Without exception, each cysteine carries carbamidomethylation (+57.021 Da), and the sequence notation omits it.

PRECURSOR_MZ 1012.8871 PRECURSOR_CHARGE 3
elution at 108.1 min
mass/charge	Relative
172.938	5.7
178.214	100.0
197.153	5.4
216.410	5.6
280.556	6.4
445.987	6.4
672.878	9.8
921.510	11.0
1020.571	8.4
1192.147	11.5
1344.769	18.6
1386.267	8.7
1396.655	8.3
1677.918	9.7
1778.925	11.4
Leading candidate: LTPELTPFVLFTGFEPVQVQQYIK(+114.04)K - 55%
Precursor neutral mass: 3035.639 Da
Assigned peaks: y10++ = 672.878; y6+ = 921.510; y7+ = 1020.571; y10+ = 1344.769; y13+ = 1677.918; y14+ = 1778.925

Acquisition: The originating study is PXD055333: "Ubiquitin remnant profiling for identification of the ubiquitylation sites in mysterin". The sample was prepared from Homo sapiens. The sample: strain: HEK293T; material: cells; extract: K-ε-GG ubiquitin remnant peptide enrichment. The protease here was trypsin. Peptides were fragmented with HCD and the spectra were recorded on Orbitrap Fusion Lumos.